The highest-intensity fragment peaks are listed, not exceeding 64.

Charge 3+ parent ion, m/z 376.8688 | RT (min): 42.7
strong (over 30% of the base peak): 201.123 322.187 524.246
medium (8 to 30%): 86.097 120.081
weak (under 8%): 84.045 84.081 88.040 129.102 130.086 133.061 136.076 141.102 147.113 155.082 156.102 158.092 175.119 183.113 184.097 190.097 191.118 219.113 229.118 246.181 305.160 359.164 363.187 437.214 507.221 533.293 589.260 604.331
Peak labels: 147.113 y_1 | 246.181 y_2 | 129.102 y_1-H2O | 130.086 y_1-NH3 | 589.260 b_5-H2O | 84.045 imm E-H2O | 84.081 imm K-NH3 | 86.097 imm L/I | 88.040 imm D | 136.076 imm Y
Rank 1: EAYKDYIVK [90%]
Calculated monoisotopic mass: 1127.5863 Da
Precursor mass error: -1.5 ppm
Matched intensity: 12%
Bonds covered: 2 of 8
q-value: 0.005
From protein: Endopeptidase PepO (pepO, D8DYM9)
Location: 185-193
Order not fixed by the main ion series: E1-I7

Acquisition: organism=Segatella baroniae B14. Recorded for this sample: strain: B14; material: cells; medium: M2-B. The peptides result from digestion with trypsin. The instrument in this experiment was Q Exactive HF; ions were fragmented by HCD.